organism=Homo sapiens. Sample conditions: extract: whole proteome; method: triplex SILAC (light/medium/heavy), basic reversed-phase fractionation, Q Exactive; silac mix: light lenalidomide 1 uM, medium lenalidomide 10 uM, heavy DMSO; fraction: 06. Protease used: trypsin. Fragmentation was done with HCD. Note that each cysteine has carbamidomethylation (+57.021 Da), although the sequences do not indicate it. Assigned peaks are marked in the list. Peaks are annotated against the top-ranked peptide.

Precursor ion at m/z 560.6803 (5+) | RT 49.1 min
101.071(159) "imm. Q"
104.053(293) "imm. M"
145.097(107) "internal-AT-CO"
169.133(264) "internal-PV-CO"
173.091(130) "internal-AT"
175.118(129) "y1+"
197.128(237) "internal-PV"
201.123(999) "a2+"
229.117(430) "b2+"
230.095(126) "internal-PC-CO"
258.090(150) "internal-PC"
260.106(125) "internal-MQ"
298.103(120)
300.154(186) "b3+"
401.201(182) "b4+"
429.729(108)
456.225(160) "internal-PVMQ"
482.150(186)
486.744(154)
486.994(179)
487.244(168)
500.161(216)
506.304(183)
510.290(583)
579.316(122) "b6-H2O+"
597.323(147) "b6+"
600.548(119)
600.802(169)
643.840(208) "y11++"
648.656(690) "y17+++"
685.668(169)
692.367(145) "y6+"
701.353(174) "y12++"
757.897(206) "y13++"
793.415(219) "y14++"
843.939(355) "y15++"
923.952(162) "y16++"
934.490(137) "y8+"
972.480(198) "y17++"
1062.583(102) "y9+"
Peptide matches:
1. DLATPVMQPCTALDSHKELNTSSKR (99%)
Modified residues: only the fixed ones
Monoisotopic mass: 2798.3691 Da
Precursor mass error: -1.4 ppm
Bonds covered: 15 of 24
Protein: Gamma-taxilin (TXLNG, Q9NUQ3)
Observed mass: 2798.365 Da